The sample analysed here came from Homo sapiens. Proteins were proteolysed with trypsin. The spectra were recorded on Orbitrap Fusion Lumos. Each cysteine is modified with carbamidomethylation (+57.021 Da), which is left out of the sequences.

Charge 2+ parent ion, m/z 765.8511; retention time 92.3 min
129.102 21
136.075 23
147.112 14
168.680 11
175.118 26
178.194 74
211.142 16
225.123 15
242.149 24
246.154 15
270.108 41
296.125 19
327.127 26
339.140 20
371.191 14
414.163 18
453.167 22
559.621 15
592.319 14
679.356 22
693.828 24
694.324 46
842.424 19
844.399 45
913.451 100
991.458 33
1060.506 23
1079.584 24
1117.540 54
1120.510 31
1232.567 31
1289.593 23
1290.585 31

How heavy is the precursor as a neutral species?
1529.688 Da, i.e. (m/z − 1.00728) × 2.

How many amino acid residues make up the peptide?
15 residues.

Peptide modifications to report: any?
Nope.

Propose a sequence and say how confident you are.
SGPGDGFFSSAFQAR
Match confidence: 99%

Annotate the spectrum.
y1: 175.118
y2: 246.154
int PGD: 270.108
int GPGD: 327.127
b5: 414.163
b6-H2O: 453.167
y5: 592.319
y6: 679.356
y13^2: 693.828
y8: 913.451
y9: 1060.506
y10: 1117.540
y11: 1232.567
y12: 1289.593
y12 M+1: 1290.585

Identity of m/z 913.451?
m/z 913.451 represents y8, namely the last 8 residues (FSSAFQAR), charge 1+.

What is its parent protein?
Protein O-mannosyl-transferase 2 (POMT2, Q9UKY4), residues 308 to 322.

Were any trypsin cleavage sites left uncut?
Missed cleavages: none.